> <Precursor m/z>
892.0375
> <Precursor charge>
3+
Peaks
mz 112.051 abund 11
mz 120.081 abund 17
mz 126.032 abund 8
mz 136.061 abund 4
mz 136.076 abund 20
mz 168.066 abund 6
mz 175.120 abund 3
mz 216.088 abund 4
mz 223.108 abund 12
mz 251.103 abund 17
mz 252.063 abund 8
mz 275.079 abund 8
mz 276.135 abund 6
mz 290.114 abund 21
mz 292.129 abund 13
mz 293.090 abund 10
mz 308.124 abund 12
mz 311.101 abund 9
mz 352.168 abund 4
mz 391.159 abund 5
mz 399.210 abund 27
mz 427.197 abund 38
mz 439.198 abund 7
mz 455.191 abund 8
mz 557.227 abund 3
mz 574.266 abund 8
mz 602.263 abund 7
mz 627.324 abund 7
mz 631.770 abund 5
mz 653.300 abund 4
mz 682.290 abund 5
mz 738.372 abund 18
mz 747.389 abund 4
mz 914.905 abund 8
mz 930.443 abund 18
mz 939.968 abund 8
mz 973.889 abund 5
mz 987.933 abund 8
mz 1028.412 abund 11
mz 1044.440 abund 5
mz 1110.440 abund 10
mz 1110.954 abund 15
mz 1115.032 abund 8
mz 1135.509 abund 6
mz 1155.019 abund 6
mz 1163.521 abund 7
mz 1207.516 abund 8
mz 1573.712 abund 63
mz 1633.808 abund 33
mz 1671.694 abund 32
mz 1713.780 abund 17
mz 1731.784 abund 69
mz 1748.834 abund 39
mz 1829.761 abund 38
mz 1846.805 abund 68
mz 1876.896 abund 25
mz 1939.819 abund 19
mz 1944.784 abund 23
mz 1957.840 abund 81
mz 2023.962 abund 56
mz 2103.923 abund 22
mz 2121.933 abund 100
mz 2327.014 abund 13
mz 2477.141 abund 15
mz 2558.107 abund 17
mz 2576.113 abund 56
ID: YSGFFQDGTPLTGS[Phospho]RAS[Phospho]DLDHSR (prob. 0.90)
PTMs: phosphorylation on S14 and phosphorylation on S17 | Elemental formula: C108H162N32O44P2 | Calculated mass: 2673.0898 Da | Precursor mass error: +0.3 ppm | Share of listed intensity explained: 53% | Observed mass: 2673.091 Da | Order taken from the database: Y1-S2, G8-T9, P10-D18, L19-D20, H21-S22
Matched peaks:
* 2121.93 = y19-H3PO4+
* 1731.78 = y16-H3PO4+
* 1846.81 = y17-H3PO4+
* 1573.71 = y14-H3PO4+
* 427.20 = a4+
* 1829.76 = y16+
* 1671.69 = y14+
* 399.21 = y3+
* 1944.78 = y17+
* 290.11 = b3-H2O+
* 136.08 = imm Y
* 120.08 = imm F
* 251.10 = b2+
* 292.13 = int(SGF)
* 308.12 = b3+
* 223.11 = a2+
* 1028.41 = y18-NH3++
* 455.19 = b4+
* 987.93 = y18-H3PO4++
* 574.27 = a5+
* 627.32 = y5+
* 439.20 = int(SGFF)
* 1163.52 = y21-H3PO4++
* 602.26 = b5+
* 276.14 = int(FQ)
* 682.29 = y12-H3PO4++
* 631.77 = y11-H3PO4++
* 352.17 = int(GFF)
* 175.12 = y1+

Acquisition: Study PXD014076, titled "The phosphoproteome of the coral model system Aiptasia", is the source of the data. The analysed material came from Exaiptasia diaphana. The sample: material: whole anemones; extract: TiO2 phosphopeptide enrichment after high pH fractionation. The peptides result from digestion with trypsin. Multiply charged fragments may be listed at their singly charged m/z, since the data were charge-deconvoluted.